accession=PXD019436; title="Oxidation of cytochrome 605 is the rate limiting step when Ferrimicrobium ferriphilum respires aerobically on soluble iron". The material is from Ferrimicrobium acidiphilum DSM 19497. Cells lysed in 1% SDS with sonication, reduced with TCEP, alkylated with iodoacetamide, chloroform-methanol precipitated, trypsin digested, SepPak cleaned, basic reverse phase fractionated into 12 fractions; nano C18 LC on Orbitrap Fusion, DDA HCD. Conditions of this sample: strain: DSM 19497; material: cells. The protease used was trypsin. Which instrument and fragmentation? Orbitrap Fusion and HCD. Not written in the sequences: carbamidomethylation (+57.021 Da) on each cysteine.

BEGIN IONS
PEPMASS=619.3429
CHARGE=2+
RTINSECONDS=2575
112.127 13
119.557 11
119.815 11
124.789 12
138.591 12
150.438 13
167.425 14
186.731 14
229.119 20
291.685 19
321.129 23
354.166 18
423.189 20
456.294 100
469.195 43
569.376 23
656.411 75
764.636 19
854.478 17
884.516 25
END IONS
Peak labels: [(456.29, "y4"), (569.38, "y5"), (656.41, "y6"), (884.52, "y8"), (354.17, "b3"), (469.20, "b4"), (229.12, "internal-LD")]
Hits:
- (pyro)-QELDLSIPAIR 0.99
Modifications: cyclisation to pyroglutamate on the N-terminus | Bonds covered: 5 of 10 | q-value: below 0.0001 | Organism: Ferrimicrobium acidiphilum | Neutral mass: 1236.671 Da | Stretches of unproven order: Q1-L3, P8-R11